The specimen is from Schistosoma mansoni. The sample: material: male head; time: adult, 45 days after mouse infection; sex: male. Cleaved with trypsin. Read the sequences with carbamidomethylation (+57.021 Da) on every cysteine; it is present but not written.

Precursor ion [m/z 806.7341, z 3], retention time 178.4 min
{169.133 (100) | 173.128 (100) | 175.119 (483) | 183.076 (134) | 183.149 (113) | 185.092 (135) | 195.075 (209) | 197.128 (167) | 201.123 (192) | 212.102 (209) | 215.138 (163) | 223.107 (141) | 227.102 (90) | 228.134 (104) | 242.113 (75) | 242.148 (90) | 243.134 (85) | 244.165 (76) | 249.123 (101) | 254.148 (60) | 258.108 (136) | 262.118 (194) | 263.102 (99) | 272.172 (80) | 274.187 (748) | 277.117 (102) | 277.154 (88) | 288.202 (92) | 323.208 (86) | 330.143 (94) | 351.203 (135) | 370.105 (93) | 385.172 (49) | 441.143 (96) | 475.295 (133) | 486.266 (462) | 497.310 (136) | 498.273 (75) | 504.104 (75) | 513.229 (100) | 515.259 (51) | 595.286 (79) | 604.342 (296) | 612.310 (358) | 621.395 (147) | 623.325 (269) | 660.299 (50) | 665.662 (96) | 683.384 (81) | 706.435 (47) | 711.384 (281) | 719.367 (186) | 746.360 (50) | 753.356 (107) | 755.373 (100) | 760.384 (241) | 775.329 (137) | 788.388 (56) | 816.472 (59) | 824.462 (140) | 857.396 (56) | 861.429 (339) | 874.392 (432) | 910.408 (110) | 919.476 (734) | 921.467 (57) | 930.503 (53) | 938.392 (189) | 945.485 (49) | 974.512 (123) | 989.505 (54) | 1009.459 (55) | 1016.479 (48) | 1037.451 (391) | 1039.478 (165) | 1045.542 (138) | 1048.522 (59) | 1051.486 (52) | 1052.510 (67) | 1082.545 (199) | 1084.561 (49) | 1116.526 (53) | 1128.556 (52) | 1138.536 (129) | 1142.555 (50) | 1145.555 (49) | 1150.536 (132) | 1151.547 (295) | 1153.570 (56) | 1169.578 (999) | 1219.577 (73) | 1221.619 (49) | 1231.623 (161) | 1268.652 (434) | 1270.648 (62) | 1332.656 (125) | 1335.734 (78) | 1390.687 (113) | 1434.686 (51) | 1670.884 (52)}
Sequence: VPASEQFDYLVSYLSDEATKR [high]
Elemental formula: C108H164N26O37; Monoisotopic mass: 2417.1751 Da; Explained intensity: 35%; Backbone bonds with an ion: 11 of 20; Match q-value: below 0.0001; Order not shown by the fragments: V1-P2, A3-D8, L14-S15, A18-K20
Peak labels: a2 (169.133), y1 (175.119), b2 (197.128), internal PASE (385.172), y4 (475.295), internal PASEQ (513.229), y5 (604.342), internal PASEQF (660.299), y6 (719.367), y7-H2O (788.388), b8 (874.392), y8 (919.476), a9 (1009.459), b9 (1037.451), y9 (1082.545), b10 (1150.536), y10-H2O (1151.547), y10 (1169.578), y11 (1268.652)
Looks chimeric with: EAGFPPGVFNVICGYGETTGEALTHHPDVR [z=4] - b3 (258.108), y2 (274.187), y4 (486.266), y5 (623.325), b8 (755.373), y6 (760.384), y7 (861.429), y8 (974.512), b10 (1016.479), y11 (1231.623), y12 (1332.656)